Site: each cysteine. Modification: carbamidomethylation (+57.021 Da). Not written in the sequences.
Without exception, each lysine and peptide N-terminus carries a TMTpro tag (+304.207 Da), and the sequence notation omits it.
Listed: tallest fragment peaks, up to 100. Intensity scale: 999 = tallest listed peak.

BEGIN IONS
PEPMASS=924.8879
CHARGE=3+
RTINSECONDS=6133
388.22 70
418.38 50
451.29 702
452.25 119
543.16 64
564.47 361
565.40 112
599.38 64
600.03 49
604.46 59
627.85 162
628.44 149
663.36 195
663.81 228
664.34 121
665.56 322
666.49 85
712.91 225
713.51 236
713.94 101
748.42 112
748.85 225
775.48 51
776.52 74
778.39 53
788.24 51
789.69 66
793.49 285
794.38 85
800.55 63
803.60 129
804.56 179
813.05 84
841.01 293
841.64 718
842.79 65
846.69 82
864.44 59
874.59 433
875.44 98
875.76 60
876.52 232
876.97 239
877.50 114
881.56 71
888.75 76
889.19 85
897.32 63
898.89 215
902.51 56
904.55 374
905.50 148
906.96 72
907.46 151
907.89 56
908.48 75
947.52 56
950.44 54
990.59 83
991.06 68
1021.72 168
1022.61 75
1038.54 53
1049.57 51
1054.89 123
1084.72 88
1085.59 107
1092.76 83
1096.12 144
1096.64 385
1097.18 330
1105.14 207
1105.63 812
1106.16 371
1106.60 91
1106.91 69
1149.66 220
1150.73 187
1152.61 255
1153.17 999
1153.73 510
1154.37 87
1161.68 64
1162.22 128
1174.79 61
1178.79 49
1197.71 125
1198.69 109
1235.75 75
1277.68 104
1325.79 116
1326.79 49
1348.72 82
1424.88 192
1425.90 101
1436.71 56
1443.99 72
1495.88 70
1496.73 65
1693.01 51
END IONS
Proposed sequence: LSGLQAPLLGAVAQGAVEQTLK
Estimated confidence: firm
Close rivals: none close
Modifications: only the fixed ones; Precursor mass error: +0.5 ppm; Explained intensity: 51%; Bonds covered: 16 of 21; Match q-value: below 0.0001; Protein: DUF5304 domain-containing protein (KY5_2112c, A0A291Q5Q9); Protein positions: 58-79; Observed mass: 2771.642 Da; Order not shown by the fragments: S2-G3, Q5-A6, P7-L8, G10-A11, V17-E18
Annotated peaks:
ion	m/z
y1	451.29
y2	564.47
y3	665.56
y4	793.49
y6	1021.72
y7	1092.76
y8	1149.66
y9	1277.68
y10	1348.72
y18 2+	1049.57
y19 2+	1106.16
b1	418.38
b6	874.59
b8	1084.72
b9	1197.71
b11	1325.79
b11 2+	663.36
b12	1424.88
b12 2+	712.91
b13	1495.88
b13 2+	748.42
b15 2+	841.01
b16 2+	876.52
b18 2+	990.59
b19 2+	1054.89
b20 2+	1105.63
b21 2+	1161.68
y4-NH3	776.52
y5-H2O	904.55
y19-H2O 2+	1097.18
b20-H2O 2+	1096.12
b5 or b14-H2O 2+	803.60
y1 13C	452.25
y2 13C	565.40
y3 13C	666.49
y4 13C	794.38
b6 13C	875.44
y6 13C	1022.61
y8 13C	1150.73
b9 13C	1198.69
b11 13C	1326.79
b12 13C	1425.90
b13 13C	1496.73

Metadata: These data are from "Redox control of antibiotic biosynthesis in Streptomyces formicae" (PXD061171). The sample analysed here came from Streptomyces formicae. Experimental condition: material: whole-cell biomass; medium: SFM agar; time: 5 days growth. Protease: trypsin. Measured on Orbitrap Eclipse (CID). MS2 resolution: low (0.5 m/z tolerance).